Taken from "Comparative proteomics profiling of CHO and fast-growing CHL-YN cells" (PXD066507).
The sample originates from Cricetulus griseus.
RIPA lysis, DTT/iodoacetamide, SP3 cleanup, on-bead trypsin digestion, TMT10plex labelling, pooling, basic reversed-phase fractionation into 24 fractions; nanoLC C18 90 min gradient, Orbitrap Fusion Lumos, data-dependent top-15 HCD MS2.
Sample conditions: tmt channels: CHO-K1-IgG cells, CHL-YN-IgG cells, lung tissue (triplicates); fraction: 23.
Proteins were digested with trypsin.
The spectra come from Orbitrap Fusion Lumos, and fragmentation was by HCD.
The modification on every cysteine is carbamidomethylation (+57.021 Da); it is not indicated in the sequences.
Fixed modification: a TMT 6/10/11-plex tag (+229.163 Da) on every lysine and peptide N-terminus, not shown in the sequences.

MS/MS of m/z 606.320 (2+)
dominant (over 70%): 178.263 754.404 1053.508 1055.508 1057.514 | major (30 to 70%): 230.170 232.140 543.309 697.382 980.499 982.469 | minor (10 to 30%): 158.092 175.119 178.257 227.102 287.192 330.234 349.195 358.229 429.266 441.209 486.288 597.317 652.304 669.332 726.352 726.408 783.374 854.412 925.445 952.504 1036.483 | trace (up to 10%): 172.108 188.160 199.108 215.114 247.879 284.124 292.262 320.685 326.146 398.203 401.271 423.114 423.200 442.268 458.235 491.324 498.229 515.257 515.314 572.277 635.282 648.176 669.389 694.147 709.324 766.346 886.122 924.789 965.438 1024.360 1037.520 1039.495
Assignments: 175.119 y1 +R | 232.140 y2 +G | 458.235 y4 +PE | 515.257 y5 +G | 572.277 y6 +G | 669.332 y7 +P | 726.352 y8 +G | 783.374 y9 +G | 854.412 y10 +A | 925.445 y11 +A | 287.192 b1 +G | 358.229 b2 +A | 429.266 b3 +A | 486.288 b4 +G | 543.309 b5 +G | 697.382 b7 +PG | 754.404 b8 +G | 980.499 b10 +PE | 1037.520 b11 +G | 158.092 y1-NH3 | 215.114 y2-NH3 | 441.209 y4-NH3 | 498.229 y5-NH3 | 652.304 y7-NH3 | 709.324 y8-NH3 | 766.346 y9-NH3 | 330.234 a2 | 401.271 a3 | 515.314 a5 | 669.389 a7 | 726.408 a8 | 952.504 a10 | 597.317 p-H2O++ | 199.108 int. PE-CO | 227.102 int. PE | 284.124 int. GPE | 230.170 intact tag
Candidate: GAAGGPGGPEGR (99%)
Formula: C47[13C]4H83N16[15N]O17; Calculated monoisotopic mass: 1210.6257 Da; Matched intensity: 57%; Bond coverage: 10 of 11; Protein: Solute carrier family 12 member 9 (Slc12a9, A0A8C2QDJ9); Organism: Cricetulus griseus; Precursor neutral mass: 1210.625 Da